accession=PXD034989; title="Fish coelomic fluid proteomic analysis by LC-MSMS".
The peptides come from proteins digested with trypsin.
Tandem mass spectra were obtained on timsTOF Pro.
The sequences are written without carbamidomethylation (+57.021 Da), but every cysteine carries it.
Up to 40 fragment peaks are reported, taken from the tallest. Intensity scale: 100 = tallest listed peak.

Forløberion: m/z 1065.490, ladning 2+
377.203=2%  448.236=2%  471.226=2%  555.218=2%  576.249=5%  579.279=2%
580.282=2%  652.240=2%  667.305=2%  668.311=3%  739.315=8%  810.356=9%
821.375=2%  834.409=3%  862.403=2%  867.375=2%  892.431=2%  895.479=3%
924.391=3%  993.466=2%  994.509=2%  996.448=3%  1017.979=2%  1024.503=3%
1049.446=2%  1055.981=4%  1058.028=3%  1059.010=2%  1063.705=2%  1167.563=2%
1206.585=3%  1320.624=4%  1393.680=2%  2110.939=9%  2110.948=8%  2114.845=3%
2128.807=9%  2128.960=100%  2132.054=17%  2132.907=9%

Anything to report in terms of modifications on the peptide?
Negative.

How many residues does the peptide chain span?
Number of residues: 20.

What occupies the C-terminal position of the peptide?
Lysine (K)

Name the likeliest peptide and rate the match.
MMAEIYAGGPISCGIMATEK [near certain, 99%]

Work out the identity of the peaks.
ion	m/z
y3+	377.20
y4+	448.24
b5+	576.25
y5+	579.28
b6+	739.32
b7+	810.36
y16++	834.41
b8+	867.38
b9+	924.39
y9+	996.45
y11+	1206.59
y13+	1320.62

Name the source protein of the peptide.
Cathepsin Z (LOC106565426, A0A1S3LC09, Salmo salar), residues 192 to 211 (not unique: other genes encoding it, 1).

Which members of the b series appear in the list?
b5, b6, b7, b8 and b9.

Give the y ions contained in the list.
y3, y4, y5, y9, y11, y13 and y16.

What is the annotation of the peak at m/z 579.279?
m/z 579.279 is due to y5+, that is, the last 5 residues (MATEK), charge 1+.